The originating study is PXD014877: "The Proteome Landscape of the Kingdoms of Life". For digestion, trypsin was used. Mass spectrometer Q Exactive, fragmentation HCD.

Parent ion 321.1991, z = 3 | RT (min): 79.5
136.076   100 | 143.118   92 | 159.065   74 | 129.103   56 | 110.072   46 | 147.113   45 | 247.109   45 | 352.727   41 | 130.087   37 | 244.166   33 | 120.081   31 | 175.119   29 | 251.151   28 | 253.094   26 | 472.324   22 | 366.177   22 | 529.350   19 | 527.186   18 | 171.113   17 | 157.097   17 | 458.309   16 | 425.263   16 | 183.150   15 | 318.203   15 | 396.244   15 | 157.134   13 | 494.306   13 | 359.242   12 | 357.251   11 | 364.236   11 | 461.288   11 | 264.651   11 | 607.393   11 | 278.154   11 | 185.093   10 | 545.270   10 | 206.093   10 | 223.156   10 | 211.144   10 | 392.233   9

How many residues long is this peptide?
9 residues long.

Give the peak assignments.
147.11: y_1 | 244.17: y_2 | 357.25: y_3 | 494.31: y_4 | 607.39: y_5 | 352.73: y_6²⁺ | 396.24: y_7²⁺ | 171.11: b_2 | 129.10: y_1-H2O | 130.09: y_1-NH3 | 143.12: a_2 | 364.24: int LHL | 461.29: int PLHL | 110.07: Imm-H

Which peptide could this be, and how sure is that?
{"AVSPLHLPK": 0.99}

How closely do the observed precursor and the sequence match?
We calculate m/z 321.1992, so the error is -0.2 ppm.